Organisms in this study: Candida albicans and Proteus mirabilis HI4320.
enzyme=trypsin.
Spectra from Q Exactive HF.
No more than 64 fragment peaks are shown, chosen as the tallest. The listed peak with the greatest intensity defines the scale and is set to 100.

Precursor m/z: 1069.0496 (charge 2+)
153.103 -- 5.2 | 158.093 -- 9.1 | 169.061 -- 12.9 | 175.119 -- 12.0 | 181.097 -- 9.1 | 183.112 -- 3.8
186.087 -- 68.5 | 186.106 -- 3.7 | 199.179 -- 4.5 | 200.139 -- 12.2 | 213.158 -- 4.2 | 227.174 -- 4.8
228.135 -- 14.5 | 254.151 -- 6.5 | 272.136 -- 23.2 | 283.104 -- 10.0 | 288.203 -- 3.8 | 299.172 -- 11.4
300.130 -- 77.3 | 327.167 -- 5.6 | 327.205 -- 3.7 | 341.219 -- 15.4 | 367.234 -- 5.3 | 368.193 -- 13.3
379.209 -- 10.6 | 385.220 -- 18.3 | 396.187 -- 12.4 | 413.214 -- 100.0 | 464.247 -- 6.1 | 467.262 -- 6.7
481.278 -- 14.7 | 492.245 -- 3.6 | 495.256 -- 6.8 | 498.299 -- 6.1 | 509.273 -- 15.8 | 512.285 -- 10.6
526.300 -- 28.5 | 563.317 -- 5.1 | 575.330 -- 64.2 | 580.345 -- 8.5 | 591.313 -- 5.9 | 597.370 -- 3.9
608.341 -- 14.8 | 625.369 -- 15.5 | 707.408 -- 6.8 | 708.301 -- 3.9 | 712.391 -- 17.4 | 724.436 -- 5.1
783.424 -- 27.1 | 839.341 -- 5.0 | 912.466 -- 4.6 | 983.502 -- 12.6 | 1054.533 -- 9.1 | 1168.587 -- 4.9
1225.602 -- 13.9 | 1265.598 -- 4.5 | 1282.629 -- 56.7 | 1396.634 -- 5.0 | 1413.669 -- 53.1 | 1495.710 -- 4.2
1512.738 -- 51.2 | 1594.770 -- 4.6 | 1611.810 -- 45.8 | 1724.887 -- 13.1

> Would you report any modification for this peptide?
No, none.

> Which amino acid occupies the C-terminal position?
That is arginine (R).

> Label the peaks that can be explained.
b4 = 413.214, b3 = 300.130, b2 = 186.087, y5 = 575.330, y13 = 1282.629, y14 = 1413.669, y15 = 1512.738, y16 = 1611.810, b5 = 526.300, y7 = 783.424, a3 = 272.136, a4 = 385.220, y6 = 712.391, b5-NH3 = 509.273, b6 = 625.369, int(NLI) = 341.219, b6-NH3 = 608.341, int(NL) = 228.135, y12 = 1225.602, y17 = 1724.887, b2-NH3 = 169.061, y9 = 983.502, b4-NH3 = 396.187, int(NL-CO) = 200.139, y1 = 175.119, int(ANL) = 299.172, y3 = 379.209, b3-NH3 = 283.104, y10 = 1054.533, a2 = 158.093, b7-NH3 = 707.408, int(PVG) = 254.151, b7 = 724.436, y14-NH3 = 1396.634, y11 = 1168.587, int(LI) = 227.174, y16-NH3 = 1594.770, y8 = 912.466, int(LI-CO) = 199.179, y13-NH3 = 1265.598, y15-NH3 = 1495.710, int(IV) = 213.158, a6 = 597.370

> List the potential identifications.
NANLIVVMGGNAAEAHPVGFR (confidence 99%)

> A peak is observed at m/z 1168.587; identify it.
m/z 1168.587 corresponds to y11, i.e. the last 11 residues (NAAEAHPVGFR), charge 1+.

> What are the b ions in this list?
b2, b3, b4, b5, b6 and b7.